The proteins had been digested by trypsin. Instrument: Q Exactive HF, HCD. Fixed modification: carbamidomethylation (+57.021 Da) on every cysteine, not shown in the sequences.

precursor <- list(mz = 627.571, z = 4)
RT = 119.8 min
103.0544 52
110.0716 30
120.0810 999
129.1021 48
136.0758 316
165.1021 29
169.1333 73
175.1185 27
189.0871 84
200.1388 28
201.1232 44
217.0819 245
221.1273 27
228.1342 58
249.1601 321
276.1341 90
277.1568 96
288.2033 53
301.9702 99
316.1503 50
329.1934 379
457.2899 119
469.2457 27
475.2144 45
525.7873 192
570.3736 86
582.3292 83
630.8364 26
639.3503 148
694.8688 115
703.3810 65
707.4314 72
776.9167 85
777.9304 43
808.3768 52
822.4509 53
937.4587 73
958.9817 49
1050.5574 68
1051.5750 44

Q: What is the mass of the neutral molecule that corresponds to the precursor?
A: 2506.255 Da, i.e. (m/z − 1.00728) × 4.

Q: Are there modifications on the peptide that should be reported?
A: The answer is no.

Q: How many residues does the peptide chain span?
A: Its length is 21 residues.

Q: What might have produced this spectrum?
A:
1. LYSEVDTFFQNILDDHLKPGR, 99%

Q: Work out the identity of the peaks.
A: y1 (175.1185), y3 (329.1934), y3 2+ (165.1021), y4 (457.2899), y5 (570.3736), y6 (707.4314), y7 (822.4509), y8 2+ (469.2457), y9 (1050.5574), y9 2+ (525.7873), y10 2+ (582.3292), y11 2+ (639.3503), y12 2+ (703.3810), y13 2+ (776.9167), b2 (277.1568), b7 (808.3768), y11-NH3 2+ (630.8364), y12-NH3 2+ (694.8688), b4-H2O (475.2144), a2 (249.1601), internal-SE-CO (189.0871), internal-NI-CO (200.1388), internal-SE (217.0819), internal-NI (228.1342), internal-FQ (276.1341), internal-SEV (316.1503), imm(H) (110.0716), imm(F) (120.0810), imm(Y) (136.0758)

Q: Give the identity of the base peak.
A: The signal at m/z 120.0810 is annotated imm(F): the immonium ion of phenylalanine.